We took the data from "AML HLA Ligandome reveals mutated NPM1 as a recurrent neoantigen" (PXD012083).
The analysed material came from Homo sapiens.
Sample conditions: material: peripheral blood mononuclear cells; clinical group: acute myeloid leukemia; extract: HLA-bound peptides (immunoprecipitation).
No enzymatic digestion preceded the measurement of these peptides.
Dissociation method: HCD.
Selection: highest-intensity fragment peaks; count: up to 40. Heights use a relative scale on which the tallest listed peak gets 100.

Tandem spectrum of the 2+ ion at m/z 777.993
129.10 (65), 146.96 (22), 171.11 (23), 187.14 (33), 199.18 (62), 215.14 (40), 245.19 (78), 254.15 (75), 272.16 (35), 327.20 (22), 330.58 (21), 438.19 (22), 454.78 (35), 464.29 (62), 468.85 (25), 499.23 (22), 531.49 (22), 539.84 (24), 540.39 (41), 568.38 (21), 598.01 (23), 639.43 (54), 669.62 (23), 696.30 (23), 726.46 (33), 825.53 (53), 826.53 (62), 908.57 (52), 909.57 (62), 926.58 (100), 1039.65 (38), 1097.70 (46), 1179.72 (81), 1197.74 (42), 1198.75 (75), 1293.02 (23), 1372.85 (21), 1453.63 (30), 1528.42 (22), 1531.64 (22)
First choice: KLGVGIASVTLGTLLI (near certain, 99%)
PTMs: none
Calculated mass: 1553.9756 Da
Cleavages seen: 8 of 15
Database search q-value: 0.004
Measured neutral mass: 1553.971 Da
Order not fixed by the main ion series: K1-I6, G12-T13
Ion assignments:
ion	m/z
y2	245.19
internal IAS-H2O	254.15
internal IAS	272.16
internal LGVG	327.20
b10-H2O++	454.78
b12-H2O++	539.84
a6	540.39
b6	568.38
b7	639.43
b8	726.46
b9	825.53
b10-H2O	908.57
b10	926.58
b11	1039.65
b13-H2O	1179.72
b13	1197.74